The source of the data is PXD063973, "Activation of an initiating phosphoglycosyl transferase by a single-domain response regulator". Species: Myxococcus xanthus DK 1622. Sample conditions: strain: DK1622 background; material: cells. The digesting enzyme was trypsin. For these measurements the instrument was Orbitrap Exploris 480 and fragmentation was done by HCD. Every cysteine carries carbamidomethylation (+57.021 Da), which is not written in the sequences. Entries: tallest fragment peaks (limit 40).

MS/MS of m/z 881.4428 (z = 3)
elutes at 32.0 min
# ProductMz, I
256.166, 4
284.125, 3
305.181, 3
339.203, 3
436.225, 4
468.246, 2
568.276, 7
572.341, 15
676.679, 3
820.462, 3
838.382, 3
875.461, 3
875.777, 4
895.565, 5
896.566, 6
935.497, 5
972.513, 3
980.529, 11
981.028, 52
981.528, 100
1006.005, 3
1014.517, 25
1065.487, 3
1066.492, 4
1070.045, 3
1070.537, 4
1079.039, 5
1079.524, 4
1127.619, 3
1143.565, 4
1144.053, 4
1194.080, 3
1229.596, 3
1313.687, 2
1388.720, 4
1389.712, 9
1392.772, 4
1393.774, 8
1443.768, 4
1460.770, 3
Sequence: ALATEEPNNLEFADGHITALVMTGK
Match probability: 90%
Modified residues: none
Molecular formula: C115H184N30O39S
Calculated mass: 2641.3058 Da
Error: +0.3 ppm
Backbone bonds with an ion: 11 of 24
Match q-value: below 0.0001
Protein match: MJ0042 family finger-like domain/tetratricopeptide repeat protein (MXAN_1942, Q1DAZ3)
Annotated peaks: 305.181 y3 | 436.225 y4 | 820.462 y8 | 1127.619 y11 | 1313.687 y13 | 1460.770 y14 | 1014.517 y19^2 | 1079.039 y20^2 | 1143.565 y21^2 | 1194.080 y22^2 | 1229.596 y23^2 | 256.166 b3 | 1006.005 y19-NH3^2 | 1070.045 y20-H2O^2 | 1070.537 y20-NH3^2 | 339.203 b4-H2O | 468.246 b5-H2O | 875.777 precursor-NH3^3 | 568.276 int(PNNLE)